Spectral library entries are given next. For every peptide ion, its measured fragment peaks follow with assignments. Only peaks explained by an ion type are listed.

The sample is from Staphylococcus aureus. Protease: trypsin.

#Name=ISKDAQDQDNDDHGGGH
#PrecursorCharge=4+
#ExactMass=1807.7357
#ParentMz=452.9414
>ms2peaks
156.077 78.0 = y1
159.077 22.0 = internal DA-CO
173.129 17.5 = a2
187.072 17.7 = internal DA
198.124 13.1 = internal SK-H2O
200.104 11.9 = internal AQ
201.124 13.6 = b2
213.099 22.0 = y2
216.134 58.3 = internal SK
232.604 33.0 = y5(2+)
244.093 30.8 = internal QD
270.120 17.2 = y3
290.117 29.4 = y6(2+)
309.130 10.2 = y4-H2O
313.151 16.5 = internal SKD-H2O
315.130 16.0 = internal DAQ
327.141 100.0 = y4
331.161 34.3 = internal SKD
347.631 15.9 = y7(2+)
396.141 12.1 = y8-NH3(2+)
402.199 16.1 = internal SKDA
404.653 39.1 = y8(2+)
430.157 13.3 = internal DAQD
462.166 34.4 = y9(2+)
464.202 54.4 = y5
517.191 16.5 = y10-H2O(2+)
517.682 52.4 = y10-NH3(2+)
536.881 15.6 = y15(3+)
565.891 53.5 = y16(3+)
579.228 25.5 = y6
583.709 21.8 = y11(2+)
639.226 39.2 = y12-NH3(2+)
674.747 10.5 = y13-NH3(2+)
683.257 16.8 = y13(2+)
694.255 25.1 = y7
732.257 18.4 = y14-NH3(2+)
740.773 22.1 = y14(2+)
923.324 36.8 = y9
1034.361 13.7 = y10-NH3
1166.410 20.3 = y11
//
Probability correct: 99%

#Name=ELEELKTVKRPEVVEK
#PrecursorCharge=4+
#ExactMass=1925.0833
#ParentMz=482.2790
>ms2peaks
147.113 65.3 = y1
215.139 64.9 = a2
225.124 37.8 = b2-H2O
243.133 18.0 = b2
258.144 35.1 = y2-H2O
326.172 22.8 = internal PEV
354.166 27.0 = b3-H2O
428.752 19.1 = y7(2+)
438.273 22.1 = y11(3+)
475.965 33.3 = y12(3+)
477.772 56.3 = parent-H2O(4+)
492.794 41.4 = y8(2+)
518.980 23.2 = y13(3+)
542.331 20.8 = y9(2+)
561.992 83.1 = y14(3+)
592.854 100.0 = y10(2+)
656.902 39.2 = y11(2+)
713.443 32.2 = y12(2+)
767.434 20.7 = b13-H2O(2+)
1184.693 16.5 = y10
//
Probability correct: 99%

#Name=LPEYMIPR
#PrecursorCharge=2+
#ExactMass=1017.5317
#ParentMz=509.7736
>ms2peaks
84.045 6.7 = Imm-E-H2O
86.097 100.0 = Imm-L/I
102.055 6.5 = Imm-E
104.053 6.2 = Imm-M
136.076 19.4 = Imm-Y
175.119 7.2 = y1
183.150 7.5 = a2
199.108 11.9 = internal PE-CO
211.145 5.1 = b2
227.102 20.2 = internal PE
255.147 2.7 = y2-NH3
272.172 8.6 = y2
385.257 3.9 = y3
444.225 2.2 = y7-H2O(2+)
453.232 35.2 = y7(2+)
516.299 8.8 = y4
679.363 27.4 = y5
808.402 20.9 = y6
905.464 8.0 = y7
//
Probability correct: 99%